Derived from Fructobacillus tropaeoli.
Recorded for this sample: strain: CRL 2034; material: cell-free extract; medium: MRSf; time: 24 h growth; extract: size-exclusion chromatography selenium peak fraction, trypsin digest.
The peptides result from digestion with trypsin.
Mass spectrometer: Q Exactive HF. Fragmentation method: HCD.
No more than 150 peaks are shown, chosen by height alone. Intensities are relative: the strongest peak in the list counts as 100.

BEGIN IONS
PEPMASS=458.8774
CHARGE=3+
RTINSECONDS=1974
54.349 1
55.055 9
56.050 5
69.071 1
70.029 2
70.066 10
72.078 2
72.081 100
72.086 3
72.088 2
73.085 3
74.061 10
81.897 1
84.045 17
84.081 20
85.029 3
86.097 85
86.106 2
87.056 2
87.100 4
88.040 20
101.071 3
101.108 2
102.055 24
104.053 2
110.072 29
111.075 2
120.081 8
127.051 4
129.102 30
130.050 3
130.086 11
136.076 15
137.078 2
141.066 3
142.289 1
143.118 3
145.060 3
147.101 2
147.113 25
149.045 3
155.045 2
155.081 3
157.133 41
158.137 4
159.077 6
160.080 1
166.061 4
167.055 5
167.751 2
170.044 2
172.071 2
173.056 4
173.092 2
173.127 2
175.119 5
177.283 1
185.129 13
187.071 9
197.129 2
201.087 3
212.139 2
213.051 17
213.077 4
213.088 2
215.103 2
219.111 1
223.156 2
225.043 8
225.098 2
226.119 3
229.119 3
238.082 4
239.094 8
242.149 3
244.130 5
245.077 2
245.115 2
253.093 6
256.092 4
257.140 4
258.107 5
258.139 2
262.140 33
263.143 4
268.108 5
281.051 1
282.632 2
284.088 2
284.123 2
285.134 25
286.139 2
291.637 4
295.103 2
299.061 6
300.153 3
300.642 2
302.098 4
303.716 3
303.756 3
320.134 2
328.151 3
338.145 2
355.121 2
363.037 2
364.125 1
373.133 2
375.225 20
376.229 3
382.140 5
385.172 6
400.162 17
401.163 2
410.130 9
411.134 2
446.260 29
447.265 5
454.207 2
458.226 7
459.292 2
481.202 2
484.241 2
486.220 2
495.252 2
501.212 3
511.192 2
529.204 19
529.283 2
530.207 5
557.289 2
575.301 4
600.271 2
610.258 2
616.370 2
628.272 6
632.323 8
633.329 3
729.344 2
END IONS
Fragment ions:
mz,ion
72.081,immonium V
73.085,immonium V 13C
74.061,y1 2+
84.045,immonium E-H2O
84.081,immonium K-NH3
86.097,immonium L/I
87.100,immonium L/I 13C
88.040,immonium D
101.108,immonium K
102.055,immonium E
110.072,immonium H
111.075,immonium H 13C
120.081,immonium F
129.102,y1-H2O
130.086,y1-NH3
145.060,int. DG-CO
147.113,y1
157.133,int. AL-CO
158.137,int. AL-CO 13C
159.077,int. GE-CO
160.080,int. GE-CO 13C
173.056,int. DG
173.092,int. EA-CO
185.129,int. AL
187.071,int. GE
201.087,int. EA
215.103,int. VD
225.098,int. HD-CO
229.119,int. EV
244.130,y2-H2O
245.077,int. DE
245.115,y2-NH3
253.093,int. HD
257.140,a2
258.107,int. GEA
262.140,y2
263.143,y2 13C
284.088,int. DGE-H2O
285.134,b2
286.139,b2 13C
300.153,int. ALD
302.098,int. DGE
373.133,int. DGEA
375.225,y3
376.229,y3 13C
400.162,b3
401.163,b3 13C
446.260,y4
447.265,y4 13C
481.202,int. HDEV
501.212,a4
511.192,b4-H2O
529.204,b4
530.207,b4 13C
557.289,y5-H2O
575.301,y5
610.258,b5-H2O
628.272,b5
632.323,y6
633.329,y6 13C
729.344,y7-H2O
ID: FHDEVDGEALDK, 99%
Intensity explained: 73%; Cleavages seen: 10 of 11; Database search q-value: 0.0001; Taxon: Fructobacillus tropaeoli; Observed mass: 1373.610 Da